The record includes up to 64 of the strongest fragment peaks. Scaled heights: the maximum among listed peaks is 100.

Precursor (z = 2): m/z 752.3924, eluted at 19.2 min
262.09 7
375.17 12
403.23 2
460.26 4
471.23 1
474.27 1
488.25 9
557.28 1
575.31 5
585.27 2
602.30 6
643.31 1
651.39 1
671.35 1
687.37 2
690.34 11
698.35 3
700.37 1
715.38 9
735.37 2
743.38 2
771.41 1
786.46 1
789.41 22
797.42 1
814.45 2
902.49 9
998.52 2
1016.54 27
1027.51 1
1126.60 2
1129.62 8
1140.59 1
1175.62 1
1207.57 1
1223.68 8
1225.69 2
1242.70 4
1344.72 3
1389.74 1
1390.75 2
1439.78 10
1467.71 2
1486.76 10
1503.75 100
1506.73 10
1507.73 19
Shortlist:
  NM[Oxidation]LINIVDTAQQK 99%
Mods: oxidation on M2 | Theoretical neutral mass: 1502.7763 Da | Precursor error: -4.0 ppm | Matched intensity: 46% | Bond coverage: 10 of 12 | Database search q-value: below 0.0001 | Organism: Mus musculus
Peak assignments:
mz,ion
403.23,y3
474.27,y4
575.31,y5
690.34,y6
789.41,y7
902.49,y8
1016.54,y9
1129.62,y10
1242.70,y11
1389.74,y12
262.09,b2
375.17,b3
488.25,b4
602.30,b5
715.38,b6
814.45,b7
771.41,y7-H2O
998.52,y9-H2O
1225.69,y11-NH3
471.23,b4-NH3
585.27,b5-NH3
651.39,b6-CH4SO
698.35,b6-NH3
797.42,b7-NH3
460.26,a4
786.46,a7
1390.75,y12 M+1

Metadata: This sample is of Mus musculus origin. Brain tissue sonicated in urea/SDS lysis buffer, lipid and nucleic acid removal, pre-clearing, enrichment of azide-labelled proteins on DBCO agarose beads, digestion, desalting; nanoElute C18 25 cm, 32 min gradient, timsTOF Pro DDA-PASEF. Sample details: extract: BONCAT-labelled protein enrichment (DBCO beads). The peptides come from proteins digested with trypsin. Acquired on timsTOF Pro.